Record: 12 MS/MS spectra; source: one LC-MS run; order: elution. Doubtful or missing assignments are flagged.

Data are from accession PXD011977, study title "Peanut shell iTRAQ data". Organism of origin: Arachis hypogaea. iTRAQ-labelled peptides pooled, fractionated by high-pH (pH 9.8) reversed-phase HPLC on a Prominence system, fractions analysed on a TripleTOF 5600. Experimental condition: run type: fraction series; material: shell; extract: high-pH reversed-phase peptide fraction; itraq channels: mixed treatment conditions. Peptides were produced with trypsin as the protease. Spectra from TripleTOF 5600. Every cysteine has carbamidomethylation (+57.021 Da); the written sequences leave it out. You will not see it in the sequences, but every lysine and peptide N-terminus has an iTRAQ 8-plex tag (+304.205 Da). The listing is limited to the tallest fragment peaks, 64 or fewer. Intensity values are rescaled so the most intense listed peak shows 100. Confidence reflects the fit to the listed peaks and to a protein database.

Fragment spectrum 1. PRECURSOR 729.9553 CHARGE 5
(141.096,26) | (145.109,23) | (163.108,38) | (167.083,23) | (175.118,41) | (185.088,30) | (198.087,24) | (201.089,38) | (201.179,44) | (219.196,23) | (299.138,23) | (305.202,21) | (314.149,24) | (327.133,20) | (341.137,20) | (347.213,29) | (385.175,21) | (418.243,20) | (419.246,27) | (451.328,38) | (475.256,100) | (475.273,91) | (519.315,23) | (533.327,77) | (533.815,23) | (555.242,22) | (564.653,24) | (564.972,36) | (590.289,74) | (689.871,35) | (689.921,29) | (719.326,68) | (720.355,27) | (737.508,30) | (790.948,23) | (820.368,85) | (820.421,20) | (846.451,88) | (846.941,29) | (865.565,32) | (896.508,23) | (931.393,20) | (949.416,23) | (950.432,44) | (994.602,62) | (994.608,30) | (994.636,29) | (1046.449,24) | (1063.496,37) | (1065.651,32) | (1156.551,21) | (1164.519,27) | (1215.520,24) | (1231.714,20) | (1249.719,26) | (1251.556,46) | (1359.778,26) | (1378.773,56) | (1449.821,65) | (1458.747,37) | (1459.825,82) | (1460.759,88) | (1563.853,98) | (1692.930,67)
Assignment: KQEAPSEANQVASSAESASTNETEDGAATR isolated at M+1 - near certain
Mods: only the fixed ones; Matched intensity: 43%; Bond coverage: 18 of 29; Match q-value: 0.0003
Identified fragments: y1 175.118, y4 418.243, y5 475.256, b4^2 533.327, y6 590.289, y7 719.326, b1 737.508, y8 820.368, b10^2 846.451, b2 865.565, y9-H2O 931.393, y9 949.416, b3 994.608, y10-NH3 1046.449, b4 1065.651, y11 1164.519, b6-H2O 1231.714, b6 1249.719, y12 1251.556, b7 1378.773, b8 1449.821, b9 1563.853

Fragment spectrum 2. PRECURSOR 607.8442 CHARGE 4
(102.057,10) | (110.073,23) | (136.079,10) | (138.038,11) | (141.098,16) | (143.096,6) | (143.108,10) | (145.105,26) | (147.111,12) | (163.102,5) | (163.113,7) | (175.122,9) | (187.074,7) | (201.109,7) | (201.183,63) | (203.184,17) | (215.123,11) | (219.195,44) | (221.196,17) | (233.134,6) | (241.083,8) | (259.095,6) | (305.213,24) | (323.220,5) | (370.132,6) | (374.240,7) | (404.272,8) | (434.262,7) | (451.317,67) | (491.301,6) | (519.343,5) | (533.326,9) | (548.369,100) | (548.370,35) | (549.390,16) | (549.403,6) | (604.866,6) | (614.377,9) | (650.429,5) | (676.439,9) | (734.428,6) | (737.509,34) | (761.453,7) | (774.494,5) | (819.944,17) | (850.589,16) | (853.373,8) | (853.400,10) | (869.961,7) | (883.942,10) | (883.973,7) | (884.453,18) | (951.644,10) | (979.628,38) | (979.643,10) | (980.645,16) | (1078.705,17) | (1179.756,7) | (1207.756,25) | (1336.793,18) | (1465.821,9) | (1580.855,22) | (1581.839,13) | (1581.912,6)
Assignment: KIEVEEEDGELPK isolated at M+1 - near certain
Mods: only the fixed ones; Matched intensity: 32%; Bond coverage: 11 of 12; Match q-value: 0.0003
Identified fragments: whole tag 305.213, y1 451.317, y2 548.370, b1 737.509, b2 850.589, b10^2 883.973, a3 951.644, b3 979.643, b3 M+1 980.645, b4 1078.705, a5 1179.756, b5 1207.756, b6 1336.793, b7 1465.821, b8 1580.855

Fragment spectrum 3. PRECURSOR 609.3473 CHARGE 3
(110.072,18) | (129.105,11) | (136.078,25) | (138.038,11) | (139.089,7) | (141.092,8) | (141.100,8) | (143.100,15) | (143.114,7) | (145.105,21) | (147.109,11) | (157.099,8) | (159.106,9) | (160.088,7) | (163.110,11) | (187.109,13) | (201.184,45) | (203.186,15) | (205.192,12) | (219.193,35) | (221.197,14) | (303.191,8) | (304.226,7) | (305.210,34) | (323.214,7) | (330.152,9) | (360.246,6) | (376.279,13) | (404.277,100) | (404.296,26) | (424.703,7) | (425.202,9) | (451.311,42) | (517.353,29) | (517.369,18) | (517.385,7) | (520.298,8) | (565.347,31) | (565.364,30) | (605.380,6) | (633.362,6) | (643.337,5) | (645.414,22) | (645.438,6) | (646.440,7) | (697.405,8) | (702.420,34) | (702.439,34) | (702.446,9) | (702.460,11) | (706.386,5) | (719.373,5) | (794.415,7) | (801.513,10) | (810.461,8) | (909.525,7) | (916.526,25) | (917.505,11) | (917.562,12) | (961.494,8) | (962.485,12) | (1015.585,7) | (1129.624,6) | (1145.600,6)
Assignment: VLQGVDVNMNK isolated at M+1 - near certain
Mods: only the fixed ones; Matched intensity: 32%; Bond coverage: 8 of 10; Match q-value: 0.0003
Identified fragments: whole tag 305.210, a1 376.279, b1 404.277, y1 451.311, b2 517.369, y2 565.364, b3 645.414, b4 702.446, b5 801.513, y5 909.525, b6 916.526

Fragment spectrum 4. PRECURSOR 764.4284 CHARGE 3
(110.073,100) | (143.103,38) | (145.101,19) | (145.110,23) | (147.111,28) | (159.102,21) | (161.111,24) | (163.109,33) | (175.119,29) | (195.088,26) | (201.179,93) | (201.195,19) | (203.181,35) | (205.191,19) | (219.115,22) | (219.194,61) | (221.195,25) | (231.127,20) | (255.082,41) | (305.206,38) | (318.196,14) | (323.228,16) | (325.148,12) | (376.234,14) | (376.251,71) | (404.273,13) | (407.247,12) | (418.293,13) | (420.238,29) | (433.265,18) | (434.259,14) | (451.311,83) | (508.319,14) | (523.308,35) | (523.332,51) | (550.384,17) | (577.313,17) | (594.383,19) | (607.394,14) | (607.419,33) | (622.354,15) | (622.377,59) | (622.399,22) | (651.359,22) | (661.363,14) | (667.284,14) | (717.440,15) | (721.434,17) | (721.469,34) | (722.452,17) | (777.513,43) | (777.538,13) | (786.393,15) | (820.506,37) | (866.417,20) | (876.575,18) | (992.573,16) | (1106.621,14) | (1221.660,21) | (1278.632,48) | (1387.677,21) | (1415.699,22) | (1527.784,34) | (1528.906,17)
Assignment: AFVVVGDNN[Deamidated]GHVGLGVK - very likely
Mods: deamidation on N9; Matched intensity: 33%; Bond coverage: 12 of 16
Identified fragments: Imm-H 110.073, b1 376.251, y1 451.311, b2 523.308, y2 550.384, a3 594.383, y3 607.419, b3 622.377, b4 721.469, y5 777.513, y6 876.575, b7 992.573, b8 1106.621, b9 1221.660, b11 1415.699

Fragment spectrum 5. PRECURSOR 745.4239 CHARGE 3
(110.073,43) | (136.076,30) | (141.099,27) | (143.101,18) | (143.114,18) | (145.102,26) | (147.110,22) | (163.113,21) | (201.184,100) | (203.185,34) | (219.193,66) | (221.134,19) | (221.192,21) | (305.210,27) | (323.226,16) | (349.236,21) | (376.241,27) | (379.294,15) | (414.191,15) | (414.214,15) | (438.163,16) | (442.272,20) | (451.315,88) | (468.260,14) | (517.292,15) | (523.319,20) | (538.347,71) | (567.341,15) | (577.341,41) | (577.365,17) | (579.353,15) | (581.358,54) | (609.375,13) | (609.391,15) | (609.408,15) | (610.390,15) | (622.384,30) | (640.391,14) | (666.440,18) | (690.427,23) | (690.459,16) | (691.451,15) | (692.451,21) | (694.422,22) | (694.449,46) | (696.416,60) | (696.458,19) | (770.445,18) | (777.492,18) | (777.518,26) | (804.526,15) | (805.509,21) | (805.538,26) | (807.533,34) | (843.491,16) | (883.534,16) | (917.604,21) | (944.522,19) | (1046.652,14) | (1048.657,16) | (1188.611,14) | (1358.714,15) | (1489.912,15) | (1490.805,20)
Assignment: MSDRGKAIASASK - long shot; or AFVVVGDGN[Deamidated]GHVGLGVK - long shot
Identified fragments (top candidate): whole tag 305.210, y1 451.315, y2 538.347, y3 609.391, y8^2 692.451, y4 696.416

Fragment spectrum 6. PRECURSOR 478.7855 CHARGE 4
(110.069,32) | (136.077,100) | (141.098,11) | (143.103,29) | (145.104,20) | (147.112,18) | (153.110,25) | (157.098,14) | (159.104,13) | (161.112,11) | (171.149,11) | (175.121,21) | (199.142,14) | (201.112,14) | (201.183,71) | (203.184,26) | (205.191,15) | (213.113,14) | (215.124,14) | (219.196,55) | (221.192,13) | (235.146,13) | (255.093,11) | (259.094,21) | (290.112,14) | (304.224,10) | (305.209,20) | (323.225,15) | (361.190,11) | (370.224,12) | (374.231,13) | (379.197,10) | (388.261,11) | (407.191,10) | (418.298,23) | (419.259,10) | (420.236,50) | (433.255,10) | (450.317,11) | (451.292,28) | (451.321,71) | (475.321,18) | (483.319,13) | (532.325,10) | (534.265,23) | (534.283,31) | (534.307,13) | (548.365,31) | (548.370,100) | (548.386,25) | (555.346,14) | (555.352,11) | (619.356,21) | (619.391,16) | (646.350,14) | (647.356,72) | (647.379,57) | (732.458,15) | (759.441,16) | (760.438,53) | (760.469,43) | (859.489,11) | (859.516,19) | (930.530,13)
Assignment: N[Deamidated]GGLIVVGSYVPK - near certain
Mods: deamidation on N1; Matched intensity: 35%; Bond coverage: 7 of 12; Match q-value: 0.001
Identified fragments: Imm-Y 136.077, whole tag 305.209, int. VGSY 407.191, b1 420.236, y1 451.321, b3 534.283, y2 548.370, b4 647.356, a5 732.458, b5 760.438, b6 859.516

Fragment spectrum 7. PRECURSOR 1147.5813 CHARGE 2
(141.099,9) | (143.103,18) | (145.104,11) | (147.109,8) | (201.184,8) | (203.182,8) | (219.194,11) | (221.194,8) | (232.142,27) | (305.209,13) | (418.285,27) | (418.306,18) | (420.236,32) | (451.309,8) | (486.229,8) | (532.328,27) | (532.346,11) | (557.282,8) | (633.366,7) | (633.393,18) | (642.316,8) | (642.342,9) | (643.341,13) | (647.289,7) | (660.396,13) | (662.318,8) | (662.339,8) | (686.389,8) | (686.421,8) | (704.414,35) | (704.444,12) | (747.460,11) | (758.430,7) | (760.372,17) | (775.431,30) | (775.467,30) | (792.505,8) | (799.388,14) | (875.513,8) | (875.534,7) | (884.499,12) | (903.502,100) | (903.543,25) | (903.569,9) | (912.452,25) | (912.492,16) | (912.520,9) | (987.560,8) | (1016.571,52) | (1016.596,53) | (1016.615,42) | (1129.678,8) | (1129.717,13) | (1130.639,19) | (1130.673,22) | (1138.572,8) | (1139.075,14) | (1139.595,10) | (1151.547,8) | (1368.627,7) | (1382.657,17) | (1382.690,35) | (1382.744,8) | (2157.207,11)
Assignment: N[Deamidated]QNHLPPTLVDLNWN[Deamidated]GR - very likely; or N[Deamidated]QNHLPPTLVDLN[Deamidated]WNGR - long shot
Positional isomers that this scan does not fully resolve.
Mods: deamidation on N1 and deamidation on N15; Matched intensity: 19%; Bond coverage: 8 of 16; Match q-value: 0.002
Identified fragments (top candidate): y2 232.142, whole tag 305.209, b1 420.236, y11^2 643.341, y5 647.289, b3 662.339, y6 760.372, b4 799.388, b5 912.492, prec-H2O^2 1138.572, prec-NH3^2 1139.075, y12 1382.690

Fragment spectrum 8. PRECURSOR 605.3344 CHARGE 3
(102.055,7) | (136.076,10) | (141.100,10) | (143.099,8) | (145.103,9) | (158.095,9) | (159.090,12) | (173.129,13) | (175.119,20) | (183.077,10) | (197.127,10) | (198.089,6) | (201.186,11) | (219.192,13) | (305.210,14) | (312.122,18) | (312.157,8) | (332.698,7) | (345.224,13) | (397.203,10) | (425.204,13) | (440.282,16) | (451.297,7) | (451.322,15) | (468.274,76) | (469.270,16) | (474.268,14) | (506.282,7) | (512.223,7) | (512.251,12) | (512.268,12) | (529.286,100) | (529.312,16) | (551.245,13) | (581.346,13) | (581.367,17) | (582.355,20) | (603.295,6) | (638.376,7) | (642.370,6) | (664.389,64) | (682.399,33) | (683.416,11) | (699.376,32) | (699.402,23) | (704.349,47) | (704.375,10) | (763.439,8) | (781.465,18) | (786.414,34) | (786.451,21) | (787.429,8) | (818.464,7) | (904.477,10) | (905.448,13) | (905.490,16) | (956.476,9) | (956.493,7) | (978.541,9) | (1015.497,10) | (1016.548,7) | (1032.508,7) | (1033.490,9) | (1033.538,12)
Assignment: YITVQSLTEEGLR isolated at M+1 - near certain
Mods: only the fixed ones; Matched intensity: 37%; Bond coverage: 9 of 12; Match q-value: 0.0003
Identified fragments: Imm-E 102.055, Imm-Y 136.076, y1-NH3 158.095, y1 175.119, whole tag 305.210, y3 345.224, a1 440.282, b1 468.274, y4 474.268, b2 581.367, b3-H2O 664.389, b3 682.399, y6 704.349, b4 781.465, y8 904.477, b6-H2O 978.541, y9-NH3 1015.497

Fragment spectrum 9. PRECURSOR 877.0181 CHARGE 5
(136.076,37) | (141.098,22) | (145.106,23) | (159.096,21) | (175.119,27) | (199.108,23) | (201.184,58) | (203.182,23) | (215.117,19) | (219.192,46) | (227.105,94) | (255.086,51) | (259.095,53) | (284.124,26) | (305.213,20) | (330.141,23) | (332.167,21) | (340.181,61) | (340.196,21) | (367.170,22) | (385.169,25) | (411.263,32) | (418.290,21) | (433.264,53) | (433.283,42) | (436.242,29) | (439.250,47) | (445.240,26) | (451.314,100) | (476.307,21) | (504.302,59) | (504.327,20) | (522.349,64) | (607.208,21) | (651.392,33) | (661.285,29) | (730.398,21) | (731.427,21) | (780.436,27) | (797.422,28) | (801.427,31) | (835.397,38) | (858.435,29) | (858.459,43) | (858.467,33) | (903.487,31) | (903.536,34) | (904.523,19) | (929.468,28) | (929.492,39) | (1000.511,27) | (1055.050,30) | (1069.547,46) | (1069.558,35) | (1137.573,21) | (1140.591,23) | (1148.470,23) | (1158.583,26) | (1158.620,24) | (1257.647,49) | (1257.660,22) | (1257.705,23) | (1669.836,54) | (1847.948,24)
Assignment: QAPEAGAASAVAQEENDDDVPELVPGETFESAAEEAK isolated at M+1 - likely; or QAPEAGAASAVAQEEN[Deamidated]DDDVPELVPGETFESAAEEAK - long shot
A deamidated peptide is hard to tell from a heavier isotope of the unmodified one.
Identified fragments (top candidate): int. PGE 284.124, whole tag 305.213, int. PGET 385.169, b1 433.264, int. VPEL 439.250, y1 451.314, a2 476.307, b2 504.302, y2 522.349, y3 651.392, b4 730.398, y4 780.436, b5 801.427, y13^2 835.397, b6 858.459, b7 929.492, b8 1000.511, b9-H2O 1069.558, b10-H2O 1140.591, b10 1158.620, b11 1257.660, y13 1669.836

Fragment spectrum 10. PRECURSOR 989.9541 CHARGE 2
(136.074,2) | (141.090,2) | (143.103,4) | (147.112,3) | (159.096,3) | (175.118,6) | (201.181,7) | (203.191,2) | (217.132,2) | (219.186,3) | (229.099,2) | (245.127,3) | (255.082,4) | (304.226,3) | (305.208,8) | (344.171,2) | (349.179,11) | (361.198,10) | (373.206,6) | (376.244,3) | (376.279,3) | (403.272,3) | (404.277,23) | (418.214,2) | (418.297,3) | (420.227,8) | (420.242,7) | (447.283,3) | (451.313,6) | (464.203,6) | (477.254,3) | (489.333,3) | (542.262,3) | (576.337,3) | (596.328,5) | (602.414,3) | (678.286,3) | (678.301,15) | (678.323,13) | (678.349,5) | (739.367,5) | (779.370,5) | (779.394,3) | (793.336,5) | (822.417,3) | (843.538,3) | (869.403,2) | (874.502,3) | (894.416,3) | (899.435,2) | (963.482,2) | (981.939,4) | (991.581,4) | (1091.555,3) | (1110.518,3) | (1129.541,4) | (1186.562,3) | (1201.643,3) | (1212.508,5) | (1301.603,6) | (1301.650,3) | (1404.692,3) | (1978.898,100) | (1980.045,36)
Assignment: N[Deamidated]GFNMFLGN[Deamidated]STEWR - near certain
Mods: deamidation on N1 and deamidation on N9; Matched intensity: 22%; Bond coverage: 9 of 13; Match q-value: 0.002
Identified fragments: y1 175.118, whole tag 305.208, y2-NH3 344.171, y2 361.198, b1 420.242, b2 477.254, a3 596.328, y11^2 678.301, y5 678.323, y6 793.336, b5 869.403, y9 1110.518, b7 1129.541, b8 1186.562, b9 1301.603

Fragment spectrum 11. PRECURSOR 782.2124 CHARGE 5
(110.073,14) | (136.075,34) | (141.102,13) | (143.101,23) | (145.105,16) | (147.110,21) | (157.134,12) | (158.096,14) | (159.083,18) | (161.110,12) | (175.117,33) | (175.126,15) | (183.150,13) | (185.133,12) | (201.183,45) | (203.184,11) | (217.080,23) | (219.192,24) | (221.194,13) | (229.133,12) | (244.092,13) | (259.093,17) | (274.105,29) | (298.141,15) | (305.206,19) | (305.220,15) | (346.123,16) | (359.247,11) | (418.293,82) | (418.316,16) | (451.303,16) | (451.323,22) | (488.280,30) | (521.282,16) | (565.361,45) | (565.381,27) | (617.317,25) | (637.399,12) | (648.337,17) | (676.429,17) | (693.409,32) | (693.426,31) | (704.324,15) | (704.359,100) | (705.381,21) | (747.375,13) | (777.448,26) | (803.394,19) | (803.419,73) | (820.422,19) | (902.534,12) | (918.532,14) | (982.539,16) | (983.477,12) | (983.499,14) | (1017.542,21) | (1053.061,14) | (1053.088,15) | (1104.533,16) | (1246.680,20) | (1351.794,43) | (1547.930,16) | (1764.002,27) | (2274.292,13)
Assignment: LFQPEKPVTN[Deamidated]AQAAVALATGDASDVVSEELAR - very likely
Mods: deamidation on N10; Matched intensity: 40%; Bond coverage: 13 of 31
Identified fragments: y1 175.117, y2-NH3 229.133, int. GDA 244.092, int. SEE 346.123, b1 418.293, y4 488.280, b2 565.361, y5 617.317, b3 693.426, y6 704.359, y7 803.419, b14^2 1053.088, y10 1104.533, b6 1351.794, b8 1547.930, b10 1764.002

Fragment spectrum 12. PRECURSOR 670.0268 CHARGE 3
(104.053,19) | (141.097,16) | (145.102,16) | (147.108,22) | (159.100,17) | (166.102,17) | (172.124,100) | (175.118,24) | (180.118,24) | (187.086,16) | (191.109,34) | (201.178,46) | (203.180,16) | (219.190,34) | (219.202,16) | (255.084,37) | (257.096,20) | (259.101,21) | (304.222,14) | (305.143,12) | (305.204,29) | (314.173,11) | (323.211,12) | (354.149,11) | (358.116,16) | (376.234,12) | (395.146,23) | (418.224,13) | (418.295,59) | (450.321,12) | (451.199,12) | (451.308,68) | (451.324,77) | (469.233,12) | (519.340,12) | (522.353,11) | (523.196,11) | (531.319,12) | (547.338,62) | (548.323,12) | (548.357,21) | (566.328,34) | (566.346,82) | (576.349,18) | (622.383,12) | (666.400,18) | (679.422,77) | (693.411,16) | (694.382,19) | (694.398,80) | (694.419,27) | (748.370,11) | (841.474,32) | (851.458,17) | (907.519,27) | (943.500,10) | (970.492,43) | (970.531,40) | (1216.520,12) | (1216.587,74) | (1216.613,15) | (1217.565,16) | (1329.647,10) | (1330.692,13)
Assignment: LEFFEMDLLDK - near certain
Mods: only the fixed ones; Matched intensity: 37%; Bond coverage: 9 of 10; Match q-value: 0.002
Identified fragments: Imm-M 104.053, b1 418.295, y1 451.324, a2 519.340, b2 547.338, y2 566.346, a3 666.400, y3 679.422, b3 694.398, b4 841.474, b5 970.531, b7 1216.587, b8 1329.647